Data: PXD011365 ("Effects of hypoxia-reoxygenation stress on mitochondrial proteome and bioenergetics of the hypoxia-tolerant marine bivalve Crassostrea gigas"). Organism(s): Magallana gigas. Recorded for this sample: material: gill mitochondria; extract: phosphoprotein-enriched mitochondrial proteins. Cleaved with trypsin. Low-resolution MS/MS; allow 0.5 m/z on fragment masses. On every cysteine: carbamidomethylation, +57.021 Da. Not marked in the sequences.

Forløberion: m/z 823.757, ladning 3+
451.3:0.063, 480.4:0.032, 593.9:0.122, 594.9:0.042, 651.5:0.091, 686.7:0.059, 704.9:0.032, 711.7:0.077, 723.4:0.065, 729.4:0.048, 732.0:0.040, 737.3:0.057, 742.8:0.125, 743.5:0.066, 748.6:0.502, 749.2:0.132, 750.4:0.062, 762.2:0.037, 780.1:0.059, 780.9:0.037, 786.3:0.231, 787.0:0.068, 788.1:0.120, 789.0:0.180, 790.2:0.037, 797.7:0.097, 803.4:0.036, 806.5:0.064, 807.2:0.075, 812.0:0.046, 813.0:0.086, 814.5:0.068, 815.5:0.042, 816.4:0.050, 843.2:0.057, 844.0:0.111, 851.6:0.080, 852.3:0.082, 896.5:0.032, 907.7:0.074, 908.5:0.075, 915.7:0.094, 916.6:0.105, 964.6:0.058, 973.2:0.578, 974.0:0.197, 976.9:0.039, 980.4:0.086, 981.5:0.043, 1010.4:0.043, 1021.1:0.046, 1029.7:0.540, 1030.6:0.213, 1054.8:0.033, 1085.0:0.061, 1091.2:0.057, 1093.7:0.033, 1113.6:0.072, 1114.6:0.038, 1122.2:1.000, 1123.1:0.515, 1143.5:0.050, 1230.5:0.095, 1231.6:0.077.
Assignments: 451.3 y3, 816.4 y6, 593.9 y9++, 651.5 y10++, 788.1 y12++, 852.3 y13++, 973.2 y15++, 1029.7 y16++, 1093.7 y17++, 1122.2 y18++, 748.6 y18+++, 786.3 y19+++
Sequences that fit:
1) IIGQLNQQCIDLQEHIDYLR [very high]
Modified residues: only the fixed ones
Elemental formula: C107H173N31O34S
Share of listed intensity explained: 45%
Bonds covered: 11 of 19
Residues whose order the peaks leave open: N6-Q7, C9-I10, L12-E14, H15-D17, Y18-R20